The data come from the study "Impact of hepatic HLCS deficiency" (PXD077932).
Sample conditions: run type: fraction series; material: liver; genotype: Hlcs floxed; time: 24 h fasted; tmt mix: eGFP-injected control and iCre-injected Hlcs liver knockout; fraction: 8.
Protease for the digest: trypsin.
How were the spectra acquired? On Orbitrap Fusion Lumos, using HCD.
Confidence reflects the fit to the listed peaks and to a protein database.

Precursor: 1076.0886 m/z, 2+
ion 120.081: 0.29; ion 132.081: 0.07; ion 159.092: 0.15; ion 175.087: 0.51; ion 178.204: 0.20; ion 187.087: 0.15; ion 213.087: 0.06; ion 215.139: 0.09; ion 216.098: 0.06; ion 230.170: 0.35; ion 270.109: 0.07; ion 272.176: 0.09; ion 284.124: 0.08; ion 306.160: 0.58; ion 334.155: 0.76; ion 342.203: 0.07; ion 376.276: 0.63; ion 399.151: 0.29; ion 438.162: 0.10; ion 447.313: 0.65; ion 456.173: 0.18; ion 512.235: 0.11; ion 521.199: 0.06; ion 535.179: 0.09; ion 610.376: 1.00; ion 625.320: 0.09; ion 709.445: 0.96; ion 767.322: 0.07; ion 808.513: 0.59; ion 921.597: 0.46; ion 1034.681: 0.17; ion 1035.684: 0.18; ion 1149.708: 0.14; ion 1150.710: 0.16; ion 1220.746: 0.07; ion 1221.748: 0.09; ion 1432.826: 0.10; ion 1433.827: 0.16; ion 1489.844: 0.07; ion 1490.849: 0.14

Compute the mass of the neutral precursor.
Take the m/z, subtract 1.00728, multiply what remains by 2, and you get 2150.163 Da.

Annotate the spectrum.
y1+ +K(tmt)	376.28
y2+ +A	447.31
y3+ +Y	610.38
y4+ +V	709.45
y5+ +V	808.51
y6+ +L	921.60
y7+ +I	1034.68
y8+ +D	1149.71
y9+ +A	1220.75
y11+ +PD	1432.83
y12+ +G	1489.84
b2+ +FW	334.16
a2+	306.16
int. PD	213.09
int. IT	215.14
int. TN	216.10
int. GPD	270.11
int. PDA	284.12
int. DIL	342.20
int. PDAD	399.15
int. PDADI	512.24
int. PDADIL	625.32
immonium F	120.08
immonium W	159.09
intact tag	230.17
y7+ 13C	1035.68
y8+ 13C	1150.71
y9+ 13C	1221.75
y11+ 13C	1433.83

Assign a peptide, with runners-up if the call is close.
1. FWITNGPDADILVVYAK(tmt) (prob. 99%)

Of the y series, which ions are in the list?
y1, y2, y3, y4, y5, y6, y7, y8, y9, y11 and y12.